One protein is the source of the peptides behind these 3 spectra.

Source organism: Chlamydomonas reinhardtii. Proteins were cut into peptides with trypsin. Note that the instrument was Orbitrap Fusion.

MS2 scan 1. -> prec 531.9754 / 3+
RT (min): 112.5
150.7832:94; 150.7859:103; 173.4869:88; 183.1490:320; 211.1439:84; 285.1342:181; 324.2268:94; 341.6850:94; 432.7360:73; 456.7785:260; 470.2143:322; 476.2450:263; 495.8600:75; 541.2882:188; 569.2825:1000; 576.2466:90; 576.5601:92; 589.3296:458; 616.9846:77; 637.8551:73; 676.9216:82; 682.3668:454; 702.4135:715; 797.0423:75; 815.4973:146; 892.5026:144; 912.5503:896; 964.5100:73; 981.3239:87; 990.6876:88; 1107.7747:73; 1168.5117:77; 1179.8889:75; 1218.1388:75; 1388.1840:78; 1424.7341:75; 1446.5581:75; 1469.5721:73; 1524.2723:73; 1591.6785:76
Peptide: HFANVLPILLEATR
Estimated confidence: confident, 99%
Alternative assignments: none found
Marked peaks: internal LP-28 at 183.15; internal LP at 211.14; b2 at 285.13; internal LPI at 324.23; b6^2 at 341.69; y8^2 at 456.78; b4 at 470.21; y4 at 476.25; a5 at 541.29; b5 at 569.28; y5 at 589.33; b6 at 682.37; y6 at 702.41; y7 at 815.50; b8 at 892.50; y8 at 912.55

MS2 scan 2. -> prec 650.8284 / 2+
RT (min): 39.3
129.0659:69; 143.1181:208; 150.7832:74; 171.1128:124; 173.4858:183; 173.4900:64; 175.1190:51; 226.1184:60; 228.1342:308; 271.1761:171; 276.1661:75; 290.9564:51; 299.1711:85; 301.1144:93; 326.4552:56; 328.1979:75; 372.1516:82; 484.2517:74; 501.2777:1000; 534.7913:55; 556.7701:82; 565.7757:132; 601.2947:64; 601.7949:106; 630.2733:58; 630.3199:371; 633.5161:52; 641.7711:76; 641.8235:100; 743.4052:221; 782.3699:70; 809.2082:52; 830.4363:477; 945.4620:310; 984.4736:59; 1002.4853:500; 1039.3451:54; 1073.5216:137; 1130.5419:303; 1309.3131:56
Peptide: VAGAGDSLEPQTR
Estimated confidence: confident, 99%
Alternative assignments: none found
Marked peaks: internal AG at 129.07; a2 at 143.12; b2 at 171.11; y1 at 175.12; internal PQ at 226.12; b3 at 228.13; a4 at 271.18; y2 at 276.17; b4 at 299.17; internal GAGD at 301.11; y4-17 at 484.25; y4 at 501.28; y11-18^2 at 556.77; y11^2 at 565.78; y12^2 at 601.29; y5 at 630.32; prec-18^2 at 641.82; y6 at 743.41; b9-18 at 782.37; y7 at 830.44; y8 at 945.46; y9-18 at 984.47; y9 at 1002.49; y10 at 1073.52; y11 at 1130.54

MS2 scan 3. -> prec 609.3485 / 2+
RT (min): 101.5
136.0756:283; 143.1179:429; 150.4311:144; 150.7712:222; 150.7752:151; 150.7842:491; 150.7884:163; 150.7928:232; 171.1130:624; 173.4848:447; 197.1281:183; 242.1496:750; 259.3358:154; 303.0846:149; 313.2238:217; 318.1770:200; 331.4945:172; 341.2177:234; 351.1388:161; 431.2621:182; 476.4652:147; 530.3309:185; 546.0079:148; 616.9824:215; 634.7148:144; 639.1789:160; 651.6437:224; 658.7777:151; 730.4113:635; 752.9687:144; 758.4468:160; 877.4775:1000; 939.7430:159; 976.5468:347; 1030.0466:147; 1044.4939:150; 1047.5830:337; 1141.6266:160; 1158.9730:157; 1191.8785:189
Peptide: VAAVFAEVLGGGK
Estimated confidence: confident, 99%
Alternative assignments: none found
Marked peaks: a2 at 143.12; b2 at 171.11; b3 at 242.15; a4 at 313.22; y4 at 318.18; b4 at 341.22; y5 at 431.26; y6 at 530.33; y8 at 730.41; y9 at 877.48; y10 at 976.55; y11 at 1047.58

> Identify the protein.
TOG domain-containing protein (CHLRE_14g633750v5, A0A2K3CZ10).

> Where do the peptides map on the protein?
VAGAGDSLEPQTR (277-289), HFANVLPILLEATR (929-942), VAAVFAEVLGGGK (1065-1077).

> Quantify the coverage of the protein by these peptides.
40 out of 1129 residues (4%).